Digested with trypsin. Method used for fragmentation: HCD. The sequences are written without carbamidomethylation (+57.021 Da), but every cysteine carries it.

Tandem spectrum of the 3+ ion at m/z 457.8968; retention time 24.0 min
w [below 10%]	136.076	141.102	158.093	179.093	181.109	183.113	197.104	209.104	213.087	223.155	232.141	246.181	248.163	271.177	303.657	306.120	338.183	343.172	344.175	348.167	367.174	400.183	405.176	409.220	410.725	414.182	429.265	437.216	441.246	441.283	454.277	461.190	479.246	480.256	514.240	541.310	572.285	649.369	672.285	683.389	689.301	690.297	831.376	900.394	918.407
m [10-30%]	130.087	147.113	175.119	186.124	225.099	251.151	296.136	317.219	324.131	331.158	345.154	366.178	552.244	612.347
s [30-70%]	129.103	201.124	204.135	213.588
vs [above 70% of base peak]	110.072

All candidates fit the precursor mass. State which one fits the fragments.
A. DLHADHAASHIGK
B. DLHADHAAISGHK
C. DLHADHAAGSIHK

It's A: DLHADHAASHIGK. Matched b and y ion counts: 16 for A, 12 for B and 12 for C.

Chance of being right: 0.99
Identified fragments: y1 (147.113) | y2 (204.135) | y3 (317.219) | y4 (454.277) | y5 (541.310) | y6 (612.347) | y7 (683.389) | y8^2 (410.725) | y11^2 (572.285) | b3 (366.178) | b4 (437.216) | b5 (552.244) | b6 (689.301) | b6^2 (345.154) | b8 (831.376) | b9 (918.407) | y1-H2O (129.103) | y1-NH3 (130.087) | y2-H2O (186.124) | b3-H2O (348.167) | b9-H2O (900.394) | a2 (201.124) | a3 (338.183) | a4 (409.220) | HA-CO internal (181.109) | SH-CO internal (197.104) | HA internal (209.104) | LH-CO internal (223.155) | SH internal (225.099) | LH internal (251.151) | ASH internal (296.136) | HAD internal (324.131) | HAAS internal (367.174) | HADH internal (461.190) | imm(H) (110.072)